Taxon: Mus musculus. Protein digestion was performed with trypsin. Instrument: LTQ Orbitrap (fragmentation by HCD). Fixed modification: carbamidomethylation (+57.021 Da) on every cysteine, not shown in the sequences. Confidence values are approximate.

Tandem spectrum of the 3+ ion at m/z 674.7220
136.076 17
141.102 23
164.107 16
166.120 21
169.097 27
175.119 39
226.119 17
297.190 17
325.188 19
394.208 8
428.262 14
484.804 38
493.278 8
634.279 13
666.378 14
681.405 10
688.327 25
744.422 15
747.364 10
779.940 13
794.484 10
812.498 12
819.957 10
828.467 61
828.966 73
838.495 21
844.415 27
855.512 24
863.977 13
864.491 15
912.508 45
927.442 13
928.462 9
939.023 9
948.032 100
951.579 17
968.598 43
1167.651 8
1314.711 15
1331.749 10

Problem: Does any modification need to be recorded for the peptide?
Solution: Yes, list dimethylation on the N-terminus.

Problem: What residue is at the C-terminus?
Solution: Residue: arginine (R).

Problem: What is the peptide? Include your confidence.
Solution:
1. [Dimethyl]-VAPAPAGVFTDIPISNIRR, fairly high

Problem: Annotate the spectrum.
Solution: 948.032 is y18++, 828.966 is y15++ 13C, 828.467 is y15++, 912.508 is y17++, 968.598 is y8+, 175.119 is y1+, 484.804 is y8++, 169.097 is int. AP, 855.512 is y7+, 141.102 is int. AP-CO, 838.495 is b9+, 325.188 is int. PAGV, 226.119 is int. PAG, 951.579 is y8-NH3+, 1314.711 is y11-NH3+, 744.422 is y13++, 666.378 is y11++, 428.262 is y7++, 863.977 is y16++, 779.940 is y14++, 819.957 is y15-NH3++, 1331.749 is y11+, 681.405 is int. PISNIR, 939.023 is y18-H2O++, 493.278 is int. PAPAGV, 1167.651 is b12+, 394.208 is int. PAPAG

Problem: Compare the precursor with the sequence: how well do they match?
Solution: Calculation gives m/z 674.7213, hence an error of +1.0 ppm.

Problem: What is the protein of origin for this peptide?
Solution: Dihydrolipoyllysine-residue acetyltransferase component of pyruvate dehydrogenase complex, mitochondrial (Dlat, Q8BMF4), residues 407 to 425.